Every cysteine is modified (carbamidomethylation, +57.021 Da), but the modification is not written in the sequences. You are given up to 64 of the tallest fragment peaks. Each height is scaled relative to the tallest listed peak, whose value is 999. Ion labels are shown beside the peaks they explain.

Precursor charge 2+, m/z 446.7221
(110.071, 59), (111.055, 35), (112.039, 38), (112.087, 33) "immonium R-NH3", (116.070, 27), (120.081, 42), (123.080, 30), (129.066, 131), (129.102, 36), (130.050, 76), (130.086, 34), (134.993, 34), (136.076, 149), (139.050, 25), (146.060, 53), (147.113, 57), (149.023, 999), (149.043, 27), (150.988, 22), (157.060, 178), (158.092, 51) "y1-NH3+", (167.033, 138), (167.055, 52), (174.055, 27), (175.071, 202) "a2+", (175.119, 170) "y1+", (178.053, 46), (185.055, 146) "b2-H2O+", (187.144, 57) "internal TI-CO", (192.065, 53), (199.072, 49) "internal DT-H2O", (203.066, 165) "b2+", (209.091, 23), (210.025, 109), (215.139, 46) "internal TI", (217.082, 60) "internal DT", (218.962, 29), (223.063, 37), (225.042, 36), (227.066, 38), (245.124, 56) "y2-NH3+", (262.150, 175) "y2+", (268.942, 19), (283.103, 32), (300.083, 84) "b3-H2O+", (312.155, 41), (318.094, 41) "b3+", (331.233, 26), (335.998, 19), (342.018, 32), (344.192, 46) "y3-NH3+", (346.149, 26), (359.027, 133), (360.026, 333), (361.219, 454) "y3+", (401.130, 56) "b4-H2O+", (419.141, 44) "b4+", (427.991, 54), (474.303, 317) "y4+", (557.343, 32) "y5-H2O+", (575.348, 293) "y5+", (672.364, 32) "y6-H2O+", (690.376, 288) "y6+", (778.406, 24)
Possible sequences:
- N[+0.9840]SDTIVSR (98%)
Monoisotopic mass: 891.4298 Da | Error: -0.1 ppm | Share of listed intensity explained: 46% | Cleavages seen: 6 of 7 | Species: Synechococcus sp. | Observed mass: 891.430 Da

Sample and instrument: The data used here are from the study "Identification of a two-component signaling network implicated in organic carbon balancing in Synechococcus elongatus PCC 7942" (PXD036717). This sample is of Synechococcus elongatus PCC 7942 = FACHB-805 origin. APEX2 proximity labeling with biotin phenol and H2O2, streptavidin enrichment, SDS-PAGE, in-gel trypsin digestion; nanoLC C18 with Easy-nLC 1000, Q Exactive, top-15 DDA with HCD. Recorded for this sample: strain: PCC 7942; material: cells; genotype: sucrose export strain (CscB-SPS); extract: streptavidin-enriched biotinylated proteins; comparison: ManS-APEX2 bait versus parent strain without fusion. Digested with trypsin. The measurements were made on Q Exactive. Fragment m/z values are singly charged equivalents where a charge could be assigned, and as recorded otherwise.